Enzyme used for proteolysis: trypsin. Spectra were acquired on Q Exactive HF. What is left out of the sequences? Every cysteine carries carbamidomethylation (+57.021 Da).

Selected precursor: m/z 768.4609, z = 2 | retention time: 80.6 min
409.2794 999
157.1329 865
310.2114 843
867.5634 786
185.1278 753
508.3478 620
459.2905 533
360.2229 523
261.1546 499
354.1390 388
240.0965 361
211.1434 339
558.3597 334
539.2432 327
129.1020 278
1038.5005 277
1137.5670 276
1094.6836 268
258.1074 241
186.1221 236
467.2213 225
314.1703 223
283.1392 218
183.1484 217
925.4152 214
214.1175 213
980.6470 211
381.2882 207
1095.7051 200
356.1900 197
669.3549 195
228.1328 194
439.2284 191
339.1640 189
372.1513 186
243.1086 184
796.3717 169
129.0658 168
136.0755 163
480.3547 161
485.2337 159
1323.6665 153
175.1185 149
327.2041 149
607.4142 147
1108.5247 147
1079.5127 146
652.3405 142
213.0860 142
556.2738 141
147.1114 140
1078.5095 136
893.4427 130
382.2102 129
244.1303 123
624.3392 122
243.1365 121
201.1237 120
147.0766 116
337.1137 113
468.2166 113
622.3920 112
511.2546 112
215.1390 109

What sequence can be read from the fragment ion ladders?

A precursor at m/z 768.4609 with charge 2+ means a neutral mass of 1534.907 Da.

y series, C-terminal residue first, counted from water plus a proton (19.018):
y1 147.1114: +128.0936 = K
y2 261.1546: +114.0432 = N
y3 360.2229: +99.0683 = V
y4 459.2905: +99.0676 = V
y5 558.3597: +99.0692 = V
y? 867.5634: +309.2037 = a gap of unknown composition
y? 980.6470: +113.0836 = L/I
y? 1094.6836: +114.0366 = N
MH+ minus the last y ion: 441.23 = a gap of unknown composition

The b ions, taken from the N-terminus, build up from a proton (1.007):
b2 185.1278: +184.1205 = maybe A + L/I; order not shown
b3 314.1703: +129.0425 = E
b5 556.2738: +242.1035 = maybe N + Q; order not shown
b6 669.3549: +113.0811 = L/I

From b 314.1703, y 1094.6836 and the neutral mass: 128.07 = Q

Result: {184.1205}EQNL{309.2037}VVVNK, incomplete where a mass is shown. Read L as L or I.

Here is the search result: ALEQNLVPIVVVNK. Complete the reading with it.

- AL: calculated 184.121, observed 184.1205
- VPI: calculated 309.205, observed 309.2037
The peptide's calculated mass is 1534.908 Da.

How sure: 0.99
Identified fragments: 129.1020 y1-H2O+ | 147.1114 y1+ | 157.1329 a2+ | 185.1278 b2+ | 244.1303 y2-NH3+ | 261.1546 y2+ | 310.2114 internal LVP | 314.1703 b3+ | 327.2041 internal NLV | 354.1390 internal EQN-H2O | 356.1900 internal QNL | 360.2229 y3+ | 372.1513 internal EQN | 409.2794 internal VPIV | 459.2905 y4+ | 485.2337 internal LEQN | 508.3478 internal PIVVV | 539.2432 b5-NH3+ | 556.2738 b5+ | 558.3597 y5+ | 622.3920 internal PIVVVN | 669.3549 b6+ | 867.5634 y8+ | 980.6470 y9+ | 1094.6836 y10+
Probable second peptide in the scan: NVSVVIEAAAMNYR (2+, m/z 768.90): 175.1185 y1+ | 214.1175 b2+ | 796.3717 y7+ | 925.4152 y8+ | 1038.5005 y9+ | 1137.5670 y10+ | 1323.6665 y12+